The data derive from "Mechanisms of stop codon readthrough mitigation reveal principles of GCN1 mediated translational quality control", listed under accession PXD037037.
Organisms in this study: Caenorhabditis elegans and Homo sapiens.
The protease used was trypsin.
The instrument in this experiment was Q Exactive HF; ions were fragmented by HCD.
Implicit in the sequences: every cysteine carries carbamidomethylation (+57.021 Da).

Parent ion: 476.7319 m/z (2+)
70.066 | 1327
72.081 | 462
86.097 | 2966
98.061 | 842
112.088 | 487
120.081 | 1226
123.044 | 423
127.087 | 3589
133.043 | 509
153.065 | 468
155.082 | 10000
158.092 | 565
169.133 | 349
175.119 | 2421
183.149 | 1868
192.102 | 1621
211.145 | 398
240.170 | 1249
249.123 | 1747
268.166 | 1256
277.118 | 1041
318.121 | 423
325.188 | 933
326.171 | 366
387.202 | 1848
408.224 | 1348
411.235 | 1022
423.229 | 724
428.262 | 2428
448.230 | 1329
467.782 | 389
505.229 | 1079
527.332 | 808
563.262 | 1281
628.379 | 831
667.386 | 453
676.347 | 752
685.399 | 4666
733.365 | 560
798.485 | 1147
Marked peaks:
175.119 → y(1)
448.230 → y(3)
563.262 → y(4)
676.347 → y(5)
277.118 → b(2)
505.229 → b(4)
158.092 → y(1)-NH3
249.123 → a(2)
86.097 → imm. L/I
112.088 → imm. R-NH3
120.081 → imm. F
Best match: EFLDSWR (low) or EFLADMAR (very low)
The fragments do not clearly separate these candidates.